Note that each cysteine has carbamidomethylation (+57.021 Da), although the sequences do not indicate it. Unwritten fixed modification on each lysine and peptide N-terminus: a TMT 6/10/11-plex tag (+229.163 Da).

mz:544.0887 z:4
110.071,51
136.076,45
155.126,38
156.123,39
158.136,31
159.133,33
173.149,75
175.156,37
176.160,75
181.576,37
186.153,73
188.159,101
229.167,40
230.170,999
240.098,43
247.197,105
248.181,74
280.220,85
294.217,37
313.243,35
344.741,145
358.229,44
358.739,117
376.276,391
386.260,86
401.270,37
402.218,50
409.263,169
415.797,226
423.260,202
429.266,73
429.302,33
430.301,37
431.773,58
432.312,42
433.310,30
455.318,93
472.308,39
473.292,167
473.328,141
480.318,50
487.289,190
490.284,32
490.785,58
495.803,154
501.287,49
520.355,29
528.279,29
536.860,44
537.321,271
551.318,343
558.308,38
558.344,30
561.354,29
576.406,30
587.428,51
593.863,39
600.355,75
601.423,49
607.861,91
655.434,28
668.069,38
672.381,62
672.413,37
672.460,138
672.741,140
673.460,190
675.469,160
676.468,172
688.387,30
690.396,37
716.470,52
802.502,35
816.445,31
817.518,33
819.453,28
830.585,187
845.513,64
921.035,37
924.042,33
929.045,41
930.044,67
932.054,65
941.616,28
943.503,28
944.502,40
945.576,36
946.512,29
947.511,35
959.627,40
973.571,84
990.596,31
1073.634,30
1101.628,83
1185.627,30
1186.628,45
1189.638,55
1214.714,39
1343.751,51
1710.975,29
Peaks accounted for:
376.28: y1
830.59: y3
415.80: y3++
959.63: y4
480.32: y4++
536.86: y5++
587.43: b1
294.22: b1++
716.47: b2
358.74: b2++
845.51: b3
423.26: b3++
973.57: b4
487.29: b4++
1101.63: b5
551.32: b5++
1214.71: b6
607.86: b6++
1343.75: b7
672.38: b7++
941.62: y4-H2O
817.52: a3
945.58: a4
1073.63: a5
230.17: whole tag
Proposed sequence: KEEQQLEPKK
Posterior probability: 99%
Calculated monoisotopic mass: 2172.3289 Da
Precursor error: -1.5 ppm
Explained intensity: 42%
Bond coverage: 8 of 9
Stretches of unproven order: P8-K9

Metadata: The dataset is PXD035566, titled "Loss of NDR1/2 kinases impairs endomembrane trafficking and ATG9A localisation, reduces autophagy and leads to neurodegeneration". The sample was taken from Mus musculus. Experimental condition: strain: C57BL/6J background; material: hippocampus; time: postnatal day 20; extract: total proteome (phospho-enrichment flow-through), high-pH reversed-phase fraction; tmt mix: 5 control and 5 Ndr1/2 double knockout hippocampi; fraction: high-pH fraction 4. The sample was digested using trypsin. The peptide ions were fragmented by HCD; the mass spectrometer was Orbitrap Eclipse.